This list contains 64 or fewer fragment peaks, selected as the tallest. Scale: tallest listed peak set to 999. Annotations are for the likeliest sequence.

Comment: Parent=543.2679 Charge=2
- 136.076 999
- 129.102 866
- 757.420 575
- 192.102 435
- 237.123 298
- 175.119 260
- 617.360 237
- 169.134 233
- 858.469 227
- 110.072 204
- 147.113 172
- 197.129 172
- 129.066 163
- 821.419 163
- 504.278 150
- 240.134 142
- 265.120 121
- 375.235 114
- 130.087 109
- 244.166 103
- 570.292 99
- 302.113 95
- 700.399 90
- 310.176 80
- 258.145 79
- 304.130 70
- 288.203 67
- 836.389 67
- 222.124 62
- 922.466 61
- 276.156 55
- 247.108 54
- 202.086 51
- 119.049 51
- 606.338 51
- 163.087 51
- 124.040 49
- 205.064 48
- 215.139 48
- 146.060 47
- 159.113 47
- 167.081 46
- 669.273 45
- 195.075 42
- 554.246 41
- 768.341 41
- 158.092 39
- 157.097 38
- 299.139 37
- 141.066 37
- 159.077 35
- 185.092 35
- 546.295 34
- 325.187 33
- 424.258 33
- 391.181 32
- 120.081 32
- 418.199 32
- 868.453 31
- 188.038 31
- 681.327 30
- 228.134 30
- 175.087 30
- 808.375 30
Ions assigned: imm. Y = 136.076; y7-CH4SO = 757.420; a2 = 237.123; y1 = 175.119; y5 = 617.360; y8-CH4SO = 858.469; y7 = 821.419; y4 = 504.278; b2 = 265.120; y3 = 375.235; y6-CH4SO = 700.399; b3-H2O = 304.130; y8 = 922.466; b2-H2O = 247.108; y1-NH3 = 158.092
Best hit: YTGM(ox)LETVR
ID confidence: 99%
Molecular formula: C46H76N12O16S; Precursor error: -1.0 ppm; Bonds covered: 6 of 8; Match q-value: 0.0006; Neutral mass: 1084.521 Da; Order not shown by the fragments: G3-M4, T7-V8

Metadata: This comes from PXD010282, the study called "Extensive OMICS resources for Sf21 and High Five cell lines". Species listed for the study: Spodoptera frugiperda and Trichoplusia ni. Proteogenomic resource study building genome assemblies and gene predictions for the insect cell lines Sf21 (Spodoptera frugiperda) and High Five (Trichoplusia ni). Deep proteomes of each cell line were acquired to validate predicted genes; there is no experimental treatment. The sample: strain: Sf21; material: cells; extract: tryptic peptides, high pH reversed-phase prefractionated; method: MaxQuant Andromeda peak list, HCD FTMS. The sample was digested using trypsin. Note that fragments of known charge are reported as if singly charged.